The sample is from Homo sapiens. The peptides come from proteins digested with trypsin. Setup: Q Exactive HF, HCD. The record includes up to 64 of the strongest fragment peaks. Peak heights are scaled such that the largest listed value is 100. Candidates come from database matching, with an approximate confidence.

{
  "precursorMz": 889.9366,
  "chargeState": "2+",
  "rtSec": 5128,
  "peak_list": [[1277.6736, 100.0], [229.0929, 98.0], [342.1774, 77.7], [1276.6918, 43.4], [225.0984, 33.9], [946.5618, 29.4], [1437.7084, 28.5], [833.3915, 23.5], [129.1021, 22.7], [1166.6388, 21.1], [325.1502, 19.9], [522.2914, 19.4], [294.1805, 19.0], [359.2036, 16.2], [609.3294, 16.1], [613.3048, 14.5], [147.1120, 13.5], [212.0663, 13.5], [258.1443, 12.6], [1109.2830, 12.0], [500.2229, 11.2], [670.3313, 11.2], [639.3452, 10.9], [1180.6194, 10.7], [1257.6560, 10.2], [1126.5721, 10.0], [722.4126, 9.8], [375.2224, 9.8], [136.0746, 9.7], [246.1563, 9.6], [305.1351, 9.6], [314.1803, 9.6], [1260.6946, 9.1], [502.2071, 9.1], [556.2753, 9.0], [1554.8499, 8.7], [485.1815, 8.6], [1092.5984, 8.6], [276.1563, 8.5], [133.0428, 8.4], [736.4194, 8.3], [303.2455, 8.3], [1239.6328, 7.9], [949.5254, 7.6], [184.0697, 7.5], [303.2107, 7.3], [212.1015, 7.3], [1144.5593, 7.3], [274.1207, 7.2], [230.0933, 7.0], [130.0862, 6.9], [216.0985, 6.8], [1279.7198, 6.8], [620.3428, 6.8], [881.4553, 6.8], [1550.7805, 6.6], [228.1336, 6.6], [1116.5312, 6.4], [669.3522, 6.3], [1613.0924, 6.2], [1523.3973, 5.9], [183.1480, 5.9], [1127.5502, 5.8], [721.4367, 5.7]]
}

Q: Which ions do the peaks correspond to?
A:
129.10	y1-H2O
130.09	y1-NH3
133.04	immonium C(cam)
147.11	y1
212.07	b2-NH3
228.13	int. NL
229.09	b2
274.12	int. LC[+57.0215]
294.18	y2
314.18	a3
325.15	b3-NH3
342.18	b3
485.18	b4-NH3
502.21	b4
522.29	y4
556.28	int. PSGSNI
609.33	y5
639.35	y12 2+
722.41	y6
949.53	y8
1180.62	y11
1277.67	y12
1437.71	y13
1550.78	y14

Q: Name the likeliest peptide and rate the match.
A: NNLC[+57.0215]PSGSNIISN[+0.9840]LFK (prob. 95%)

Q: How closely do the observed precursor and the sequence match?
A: The error is -4.6 ppm relative to the theoretical m/z of 889.9407.